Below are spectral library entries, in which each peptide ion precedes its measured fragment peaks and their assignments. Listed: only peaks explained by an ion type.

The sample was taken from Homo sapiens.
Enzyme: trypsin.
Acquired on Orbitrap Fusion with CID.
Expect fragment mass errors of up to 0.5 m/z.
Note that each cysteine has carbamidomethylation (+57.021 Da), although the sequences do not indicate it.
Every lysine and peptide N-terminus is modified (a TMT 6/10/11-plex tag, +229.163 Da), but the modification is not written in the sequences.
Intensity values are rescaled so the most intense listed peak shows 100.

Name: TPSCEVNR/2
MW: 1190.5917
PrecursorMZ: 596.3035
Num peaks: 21
175.1 7 y1
259.2 4 y4 2+
272.1 7 y2-NH3
303.2 21 a1
331.2 44 b1
388.2 25 y3
515.3 7 b3
587.2 77 p-H2O 2+
675.3 6 b4
677.4 5 y5
776.4 5 a5
804.4 36 b5
805.4 13 b5 13C
844.3 5 y7-NH3
861.4 100 y7
862.3 35 y7 13C
903.5 17 b6
904.5 5 b6 13C
999.5 5 b7-H2O
1017.5 15 b7
1018.5 9 b7 13C
Estimated confidence: very strong

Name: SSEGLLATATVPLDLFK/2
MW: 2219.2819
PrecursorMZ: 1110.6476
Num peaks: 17
376.4 55 y1
636.4 34 y3
703.4 27 b5
816.6 18 b6
887.6 39 b7
961.6 100 y6
962.6 50 y6 13C
1041.7 19 b9-H2O
1144.8 21 y8-NH3
1161.6 19 y8
1241.7 46 b11-H2O
1242.8 33 b11-H2O 13C
1259.7 58 b11
1333.9 32 y10
1334.8 20 y10 13C
1404.9 19 y11
1405.9 18 y11 13C
Estimated confidence: very strong

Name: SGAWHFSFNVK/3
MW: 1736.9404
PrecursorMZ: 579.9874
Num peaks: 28
376.3 54 y1
377.2 10 y1 13C
384.8 100 b5 2+
458.4 65 b6 2+
475.3 19 y2
476.5 8 y2 13C
485.9 5 y6 2+
492.8 22 b7-H2O 2+
502.0 65 b7 2+
554.5 11 y7 2+
566.5 35 b8-H2O 2+
572.4 3 y3-NH3
574.2 69 p-H2O 3+
589.4 33 y3
590.5 10 y3 13C
603.4 5 a4
631.4 17 b4
632.5 44 b9 2+
682.0 47 b10 2+
719.5 4 y4-NH3
736.5 30 y4
737.5 12 y4 13C
768.4 23 b5
769.4 9 b5 13C
823.5 63 y5
824.5 22 y5 13C
970.6 17 y6
971.7 7 y6 13C
Estimated confidence: very strong

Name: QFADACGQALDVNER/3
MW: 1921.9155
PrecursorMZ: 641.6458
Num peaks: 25
304.1 3 y2
418.2 10 y3
472.9 3 y8 2+
501.3 5 y9 2+
505.4 2 b2
517.2 8 y4
554.3 8 b8 2+
576.4 6 b3
577.3 3 b3 13C
589.9 100 b9 2+
632.4 31 y5
633.3 12 y5 13C
691.5 5 b4
692.4 2 b4 13C
704.0 10 b11 2+
745.4 27 y6
746.4 9 y6 13C
753.5 9 b12 2+
762.5 6 b5
816.3 21 y7
817.4 2 y7 13C
922.5 7 b6
944.6 4 y8
1001.5 3 y9
1002.4 2 y9 13C
Estimated confidence: very strong